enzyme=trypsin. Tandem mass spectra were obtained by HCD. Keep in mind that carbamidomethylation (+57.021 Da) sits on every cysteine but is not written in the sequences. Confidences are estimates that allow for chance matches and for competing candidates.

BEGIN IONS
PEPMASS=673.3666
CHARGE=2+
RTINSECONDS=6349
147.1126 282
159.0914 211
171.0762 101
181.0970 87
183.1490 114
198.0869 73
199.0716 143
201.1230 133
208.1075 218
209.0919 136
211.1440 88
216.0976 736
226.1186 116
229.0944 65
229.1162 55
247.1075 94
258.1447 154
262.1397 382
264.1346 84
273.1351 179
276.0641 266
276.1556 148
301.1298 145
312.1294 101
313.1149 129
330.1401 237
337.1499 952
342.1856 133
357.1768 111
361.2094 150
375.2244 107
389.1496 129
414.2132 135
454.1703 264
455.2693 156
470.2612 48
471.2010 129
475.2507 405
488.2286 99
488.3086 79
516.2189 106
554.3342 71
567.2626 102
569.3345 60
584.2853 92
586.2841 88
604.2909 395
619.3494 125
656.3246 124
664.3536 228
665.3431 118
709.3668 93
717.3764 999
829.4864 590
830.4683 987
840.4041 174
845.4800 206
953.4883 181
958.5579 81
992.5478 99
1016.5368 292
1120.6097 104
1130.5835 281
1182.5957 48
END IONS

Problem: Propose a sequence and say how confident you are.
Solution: QPQYPIMLVEK
P(correct): 0.90

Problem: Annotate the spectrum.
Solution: 147.1126 [y1]; 208.1075 [b2-H2O]; 209.0919 [b2-NH3]; 226.1186 [b2]; 258.1447 [y2-H2O]; 276.1556 [y2]; 337.1499 [b3-NH3]; 342.1856 [int(PIM)]; 375.2244 [y3]; 455.2693 [int(PIML)]; 488.3086 [y4]; 554.3342 [int(PIMLV)]; 619.3494 [y5]; 664.3536 [parent-H2O²⁺]; 709.3668 [b6-H2O]; 829.4864 [y7]; 840.4041 [b7-H2O]; 953.4883 [b8-H2O]; 992.5478 [y8]; 1120.6097 [y9]; 1182.5957 [b10-NH3]
Probable co-eluting peptide: TNNWLLENVDK/2 at m/z 673.34, with 216.0976 [b2]; 262.1397 [y2]; 330.1401 [b3]; 361.2094 [y3]; 475.2507 [y4]; 516.2189 [b4]; 604.2909 [y5]; 717.3764 [y6]; 830.4683 [y7]; 1016.5368 [y8]; 1130.5835 [y9]